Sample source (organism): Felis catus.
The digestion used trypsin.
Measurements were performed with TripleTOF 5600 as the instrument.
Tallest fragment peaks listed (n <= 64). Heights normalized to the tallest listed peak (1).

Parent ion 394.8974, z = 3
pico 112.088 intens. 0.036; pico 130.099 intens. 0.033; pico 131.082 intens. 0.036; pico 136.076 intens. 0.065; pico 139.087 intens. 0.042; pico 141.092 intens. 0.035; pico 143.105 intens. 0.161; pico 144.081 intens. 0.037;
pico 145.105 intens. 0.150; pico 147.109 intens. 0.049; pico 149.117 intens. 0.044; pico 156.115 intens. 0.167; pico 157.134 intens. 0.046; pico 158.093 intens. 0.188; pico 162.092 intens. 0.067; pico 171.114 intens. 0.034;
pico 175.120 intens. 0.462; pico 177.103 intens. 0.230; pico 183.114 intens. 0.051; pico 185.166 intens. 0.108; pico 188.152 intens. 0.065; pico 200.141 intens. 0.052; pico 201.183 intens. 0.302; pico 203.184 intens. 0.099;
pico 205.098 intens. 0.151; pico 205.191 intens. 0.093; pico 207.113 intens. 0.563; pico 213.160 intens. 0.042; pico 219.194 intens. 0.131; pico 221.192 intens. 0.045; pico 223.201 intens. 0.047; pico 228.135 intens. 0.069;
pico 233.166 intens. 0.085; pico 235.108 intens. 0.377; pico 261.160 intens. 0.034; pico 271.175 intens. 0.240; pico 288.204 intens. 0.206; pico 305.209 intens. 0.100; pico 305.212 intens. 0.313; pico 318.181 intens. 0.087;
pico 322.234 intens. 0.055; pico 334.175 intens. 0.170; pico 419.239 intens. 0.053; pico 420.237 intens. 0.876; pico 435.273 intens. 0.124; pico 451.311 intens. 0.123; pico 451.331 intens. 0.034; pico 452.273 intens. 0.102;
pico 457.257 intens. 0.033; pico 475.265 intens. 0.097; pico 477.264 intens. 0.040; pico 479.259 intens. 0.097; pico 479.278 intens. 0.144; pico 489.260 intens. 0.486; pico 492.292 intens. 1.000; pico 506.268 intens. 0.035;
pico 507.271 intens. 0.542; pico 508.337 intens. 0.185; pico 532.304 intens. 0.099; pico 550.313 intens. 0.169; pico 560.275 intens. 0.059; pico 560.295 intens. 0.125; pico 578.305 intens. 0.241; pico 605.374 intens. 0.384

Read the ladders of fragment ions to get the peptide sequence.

From precursor m/z 394.8974 and charge 3+, the neutral mass comes to 1181.670 Da.

The y series is read from the C-terminus and starts from water plus a proton (19.018):
y1 175.120: +156.102 = R
y2 288.204: +113.084 = L/I
y3 435.273: +147.069 = F
y4 492.292: +57.019 = G
y5 605.374: +113.082 = L/I
Subtract the last y ion from the whole peptide (MH+): 577.30 = possibly C(+57.02) + L/I, or S + W, after taking off the terminal +304.21 (order not shown)

From a start of one proton (1.007), the b ions read from the N-terminal end:
b1 420.237: +419.230 = D with the terminal +304.21
b2 507.271: +87.034 = S
b3 578.305: +71.034 = A

We match the spectrum to [+304.2054]-DSALGFLR, calculated mass 1181.671 Da. Caveat: nothing in these steps tells L from I.

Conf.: 99%
Peak labels: 112.088 immonium R-NH3; 158.093 y(1)-NH3; 171.114 internal LG; 175.120 y(1); 177.103 internal GF-CO; 205.098 internal GF; 233.166 internal FL-CO; 261.160 internal FL; 271.175 y(2)-NH3; 288.204 y(2); 305.212 intact tag; 318.181 internal LGF; 420.237 b(1); 435.273 y(3); 475.265 y(4)-NH3; 479.278 a(2); 489.260 b(2)-H2O; 492.292 y(4); 507.271 b(2); 550.313 a(3); 560.295 b(3)-H2O; 578.305 b(3); 605.374 y(5)